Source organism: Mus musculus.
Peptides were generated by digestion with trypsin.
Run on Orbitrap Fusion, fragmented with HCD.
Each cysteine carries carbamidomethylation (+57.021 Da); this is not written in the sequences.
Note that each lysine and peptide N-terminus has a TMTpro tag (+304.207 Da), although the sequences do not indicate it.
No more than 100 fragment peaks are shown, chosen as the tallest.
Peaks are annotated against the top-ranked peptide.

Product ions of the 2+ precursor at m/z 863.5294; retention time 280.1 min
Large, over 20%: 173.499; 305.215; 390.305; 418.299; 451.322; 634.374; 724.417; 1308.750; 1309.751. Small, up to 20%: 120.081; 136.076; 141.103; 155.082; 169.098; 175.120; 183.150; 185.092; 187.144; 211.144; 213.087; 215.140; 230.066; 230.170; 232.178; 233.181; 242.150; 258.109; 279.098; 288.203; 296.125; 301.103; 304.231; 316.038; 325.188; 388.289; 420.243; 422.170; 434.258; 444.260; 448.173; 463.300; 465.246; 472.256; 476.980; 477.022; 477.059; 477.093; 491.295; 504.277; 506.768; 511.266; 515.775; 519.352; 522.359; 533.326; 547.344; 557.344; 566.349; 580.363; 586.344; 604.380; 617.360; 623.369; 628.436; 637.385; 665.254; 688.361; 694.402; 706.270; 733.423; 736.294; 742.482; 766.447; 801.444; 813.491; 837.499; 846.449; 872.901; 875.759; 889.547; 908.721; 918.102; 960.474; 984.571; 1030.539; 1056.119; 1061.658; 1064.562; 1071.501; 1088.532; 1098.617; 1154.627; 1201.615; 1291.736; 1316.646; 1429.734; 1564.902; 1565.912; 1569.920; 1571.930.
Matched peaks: 451.322 = y1 +K | 580.363 = y2 +E | 637.385 = y3 +G | 724.417 = y4 +S | 837.499 = y5 +L | 984.571 = y6 +F | 1098.617 = y7 +N | 1308.750 = y9 +PL | 418.299 = b1 +L | 628.436 = b3 +PL | 742.482 = b4 +N | 889.547 = b5 +F | 390.305 = a1 | 325.188 = internal-PLN | 472.256 = internal-PLNF | 120.081 = immonium F | 305.215 = cleaved tag | 1309.751 = y9 iso1
Peptide: LPLNFLSGEK
Estimated probability: 0.90
Intensity explained: 43%
Backbone bonds with an ion: 8 of 9
From protein: N-alpha-acetyltransferase 15, NatA auxiliary subunit (Naa15, Q80UM3)
Organism: Mus musculus
Measured neutral mass: 1725.044 Da
Stretches of unproven order: P2-L3